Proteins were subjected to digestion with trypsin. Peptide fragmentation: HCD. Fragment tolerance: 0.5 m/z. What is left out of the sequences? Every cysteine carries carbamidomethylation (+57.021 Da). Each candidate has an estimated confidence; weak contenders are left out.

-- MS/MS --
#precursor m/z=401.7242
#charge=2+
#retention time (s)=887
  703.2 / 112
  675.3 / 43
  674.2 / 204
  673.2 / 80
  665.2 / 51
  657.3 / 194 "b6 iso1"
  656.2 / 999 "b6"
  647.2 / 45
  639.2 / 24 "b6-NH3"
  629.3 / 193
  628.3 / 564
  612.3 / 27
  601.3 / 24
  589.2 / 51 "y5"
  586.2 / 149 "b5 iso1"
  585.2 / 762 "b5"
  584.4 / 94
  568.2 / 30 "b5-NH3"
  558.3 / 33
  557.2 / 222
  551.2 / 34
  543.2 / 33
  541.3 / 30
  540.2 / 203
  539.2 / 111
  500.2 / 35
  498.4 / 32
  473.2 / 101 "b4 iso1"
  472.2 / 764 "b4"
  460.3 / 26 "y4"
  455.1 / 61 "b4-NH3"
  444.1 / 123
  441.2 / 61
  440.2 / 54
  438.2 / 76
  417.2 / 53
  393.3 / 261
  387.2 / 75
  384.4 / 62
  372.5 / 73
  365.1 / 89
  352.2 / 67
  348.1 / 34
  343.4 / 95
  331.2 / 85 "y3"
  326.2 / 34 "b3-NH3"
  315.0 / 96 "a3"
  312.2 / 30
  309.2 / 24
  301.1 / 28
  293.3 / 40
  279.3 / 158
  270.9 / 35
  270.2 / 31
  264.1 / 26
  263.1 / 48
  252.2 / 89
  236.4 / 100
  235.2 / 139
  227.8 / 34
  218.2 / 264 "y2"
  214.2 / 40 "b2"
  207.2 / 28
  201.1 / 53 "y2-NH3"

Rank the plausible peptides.
GREELAK, probability 0.99